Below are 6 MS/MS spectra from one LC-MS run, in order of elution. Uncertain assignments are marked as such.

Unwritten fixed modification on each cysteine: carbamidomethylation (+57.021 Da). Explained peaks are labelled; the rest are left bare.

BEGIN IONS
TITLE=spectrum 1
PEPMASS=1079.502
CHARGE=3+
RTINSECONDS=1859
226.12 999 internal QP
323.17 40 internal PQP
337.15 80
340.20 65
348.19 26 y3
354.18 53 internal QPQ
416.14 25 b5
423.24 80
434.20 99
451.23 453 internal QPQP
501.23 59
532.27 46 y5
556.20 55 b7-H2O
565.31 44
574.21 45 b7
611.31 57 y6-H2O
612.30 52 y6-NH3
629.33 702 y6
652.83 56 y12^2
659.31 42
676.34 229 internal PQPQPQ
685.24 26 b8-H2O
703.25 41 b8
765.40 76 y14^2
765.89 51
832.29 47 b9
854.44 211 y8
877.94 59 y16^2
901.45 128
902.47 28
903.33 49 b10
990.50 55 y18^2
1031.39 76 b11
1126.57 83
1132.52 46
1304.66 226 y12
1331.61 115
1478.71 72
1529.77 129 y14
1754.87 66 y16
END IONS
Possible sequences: {"DGGGESAEEAQPQPQPQPQPQPQPQPPSSNK as its M+1 isotope": 0.80, "DGGGESAEEAQPQ[+0.9840]PQPQPQPQPQPQPPSSNK": 0.05}
The extra dalton could be deamidation or an isotope peak.

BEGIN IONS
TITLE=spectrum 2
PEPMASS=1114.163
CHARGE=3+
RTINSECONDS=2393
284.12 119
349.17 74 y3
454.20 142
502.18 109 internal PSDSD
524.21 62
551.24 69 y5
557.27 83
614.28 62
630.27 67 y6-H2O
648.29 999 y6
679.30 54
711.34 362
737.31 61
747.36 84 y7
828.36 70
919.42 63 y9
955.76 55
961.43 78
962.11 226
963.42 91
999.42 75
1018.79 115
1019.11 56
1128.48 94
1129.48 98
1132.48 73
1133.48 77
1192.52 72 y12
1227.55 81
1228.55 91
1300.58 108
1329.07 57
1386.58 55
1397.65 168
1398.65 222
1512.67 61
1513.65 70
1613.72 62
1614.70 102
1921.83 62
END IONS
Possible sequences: {"NAEQNGPVDGQGDSPGPQAAEQGTDTAVPSDSDK as its M+1 isotope": 0.25, "NAEQN[+0.9840]GPVDGQGDSPGPQAAEQGTDTAVPSDSDK": 0.25, "another sequence or form": 0.50}

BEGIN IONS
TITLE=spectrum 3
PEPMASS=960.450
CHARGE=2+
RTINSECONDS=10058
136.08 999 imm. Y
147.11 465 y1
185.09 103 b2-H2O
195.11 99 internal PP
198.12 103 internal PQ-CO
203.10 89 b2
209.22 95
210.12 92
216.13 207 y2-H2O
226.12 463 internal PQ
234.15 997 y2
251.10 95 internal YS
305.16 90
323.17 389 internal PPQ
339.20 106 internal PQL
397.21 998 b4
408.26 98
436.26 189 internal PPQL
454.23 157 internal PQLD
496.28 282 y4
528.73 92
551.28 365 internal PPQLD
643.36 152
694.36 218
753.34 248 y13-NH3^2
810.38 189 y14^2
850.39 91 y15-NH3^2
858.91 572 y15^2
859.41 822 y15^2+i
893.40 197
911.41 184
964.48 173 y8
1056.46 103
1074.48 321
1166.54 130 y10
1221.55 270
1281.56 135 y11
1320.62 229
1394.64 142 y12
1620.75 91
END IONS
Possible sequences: {"TTPPQLDSDGTYFVYSK as its M+1 isotope": 0.75, "TTPPQ[+0.9840]LDSDGTYFVYSK": 0.15}
The extra dalton could be deamidation or an isotope peak.

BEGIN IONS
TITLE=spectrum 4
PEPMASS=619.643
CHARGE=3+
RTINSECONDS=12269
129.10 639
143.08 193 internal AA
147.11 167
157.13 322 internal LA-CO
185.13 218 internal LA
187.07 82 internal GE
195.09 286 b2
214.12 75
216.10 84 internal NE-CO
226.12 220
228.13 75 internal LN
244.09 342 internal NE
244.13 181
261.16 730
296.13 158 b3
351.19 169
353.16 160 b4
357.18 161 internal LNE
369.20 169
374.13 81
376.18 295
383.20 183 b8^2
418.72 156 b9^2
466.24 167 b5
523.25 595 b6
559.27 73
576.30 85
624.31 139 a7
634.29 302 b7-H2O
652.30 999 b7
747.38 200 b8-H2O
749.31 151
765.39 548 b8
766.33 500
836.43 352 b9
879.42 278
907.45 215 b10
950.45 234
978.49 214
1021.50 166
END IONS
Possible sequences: {"GHTGIGELAAVLNEFDDP as its M+2 isotope": 0.90, "GHTGIGELAAVLN[+0.9840]EFDDP as its M+1 isotope": 0.05}
The extra dalton could be deamidation or an isotope peak.

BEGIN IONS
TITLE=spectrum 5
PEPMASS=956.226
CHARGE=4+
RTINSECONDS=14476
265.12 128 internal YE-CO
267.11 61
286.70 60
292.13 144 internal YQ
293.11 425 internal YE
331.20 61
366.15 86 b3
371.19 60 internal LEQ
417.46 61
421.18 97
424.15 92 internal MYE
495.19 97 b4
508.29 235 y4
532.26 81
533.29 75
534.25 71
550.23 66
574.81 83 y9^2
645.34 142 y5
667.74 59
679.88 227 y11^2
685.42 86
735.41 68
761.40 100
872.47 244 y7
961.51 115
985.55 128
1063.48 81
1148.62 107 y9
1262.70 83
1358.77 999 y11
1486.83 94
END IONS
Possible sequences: {"AMYEMPTLEHDLEQLYQELQPLYLNLHAYVR as its M+1 isotope": 0.75, "another sequence or form": 0.25}

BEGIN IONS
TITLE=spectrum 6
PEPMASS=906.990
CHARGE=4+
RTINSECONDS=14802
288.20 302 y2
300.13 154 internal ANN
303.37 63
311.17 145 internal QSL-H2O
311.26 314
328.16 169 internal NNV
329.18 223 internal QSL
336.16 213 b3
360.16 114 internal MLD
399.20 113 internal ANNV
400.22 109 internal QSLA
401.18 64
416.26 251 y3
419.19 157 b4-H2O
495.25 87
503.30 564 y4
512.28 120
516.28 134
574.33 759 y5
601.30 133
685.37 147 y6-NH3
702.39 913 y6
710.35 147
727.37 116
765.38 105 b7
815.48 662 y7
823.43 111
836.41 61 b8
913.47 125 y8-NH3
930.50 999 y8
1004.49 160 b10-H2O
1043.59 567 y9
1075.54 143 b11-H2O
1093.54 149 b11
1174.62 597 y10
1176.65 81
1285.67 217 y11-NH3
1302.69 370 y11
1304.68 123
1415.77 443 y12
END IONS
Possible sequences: {"AYTTQSLASVAYLINTLANNVLQMLDIQASQLR as its M+1 isotope": 0.70, "AYTTQSLASVAYLIN[+0.9840]TLANNVLQMLDIQASQLR": 0.10, "AYTTQSLASVAYLINTLAN[+0.9840]NVLQMLDIQASQLR": 0.05, "another sequence or form": 0.15}
The extra dalton could be deamidation or an isotope peak.

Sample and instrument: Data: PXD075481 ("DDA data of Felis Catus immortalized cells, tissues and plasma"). Species sampled: Felis catus. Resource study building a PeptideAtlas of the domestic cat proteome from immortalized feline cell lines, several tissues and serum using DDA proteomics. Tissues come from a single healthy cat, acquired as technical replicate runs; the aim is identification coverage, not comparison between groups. Sample conditions: material: brain tissue; health: healthy. Enzyme: trypsin. Fragment spectra were generated by HCD and measured on Q Exactive HF.